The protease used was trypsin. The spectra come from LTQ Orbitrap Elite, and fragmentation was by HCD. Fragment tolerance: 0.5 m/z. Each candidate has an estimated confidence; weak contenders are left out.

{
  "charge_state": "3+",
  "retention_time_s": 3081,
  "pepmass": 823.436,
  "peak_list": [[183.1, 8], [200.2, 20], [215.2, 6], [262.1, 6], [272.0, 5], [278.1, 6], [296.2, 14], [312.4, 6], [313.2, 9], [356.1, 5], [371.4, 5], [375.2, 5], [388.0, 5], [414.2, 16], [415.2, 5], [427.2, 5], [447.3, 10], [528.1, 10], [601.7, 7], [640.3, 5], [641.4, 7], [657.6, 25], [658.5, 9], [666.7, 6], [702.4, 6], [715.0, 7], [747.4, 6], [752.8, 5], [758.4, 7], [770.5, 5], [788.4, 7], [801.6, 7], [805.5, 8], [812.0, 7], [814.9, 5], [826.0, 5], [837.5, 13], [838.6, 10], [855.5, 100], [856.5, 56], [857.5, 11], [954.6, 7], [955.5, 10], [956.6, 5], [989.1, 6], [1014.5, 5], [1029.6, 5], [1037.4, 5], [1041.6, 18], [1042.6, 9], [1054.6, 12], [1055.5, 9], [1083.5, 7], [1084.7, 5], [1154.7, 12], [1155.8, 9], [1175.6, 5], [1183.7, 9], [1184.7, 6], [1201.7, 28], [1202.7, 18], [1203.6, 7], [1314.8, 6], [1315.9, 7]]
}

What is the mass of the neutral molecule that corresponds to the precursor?
2467.286 Da, calculated as (m/z − 1.00728) × 3.

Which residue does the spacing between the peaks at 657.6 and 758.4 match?
It works out to 100.8, which fits threonine (T) (residue mass 101.0).

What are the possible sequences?
#1 AQLTPEEADVFIISVPTPINADK 0.99

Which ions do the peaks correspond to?
183.1 -> b(2)-NH3, 200.2 -> b(2), 262.1 -> y(2), 296.2 -> b(3)-NH3, 313.2 -> b(3), 414.2 -> b(4), 415.2 -> b(4) iso1, 447.3 -> y(4), 528.1 -> b(10)²⁺, 657.6 -> y(6), 658.5 -> y(6) iso1, 758.4 -> y(7), 837.5 -> y(8)-H2O, 855.5 -> y(8), 856.5 -> y(8) iso1, 954.6 -> y(9), 955.5 -> b(9), 956.6 -> b(9) iso1, 1041.6 -> y(10), 1042.6 -> y(10) iso1, 1054.6 -> b(10), 1055.5 -> b(10) iso1, 1154.7 -> y(11), 1155.8 -> y(11) iso1, 1183.7 -> b(11)-H2O, 1201.7 -> b(11), 1202.7 -> b(11) iso1, 1314.8 -> b(12)

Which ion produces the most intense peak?
m/z 855.5 represents y(8), namely the last 8 residues (PTPINADK), charge 1+.

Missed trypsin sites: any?
It has none.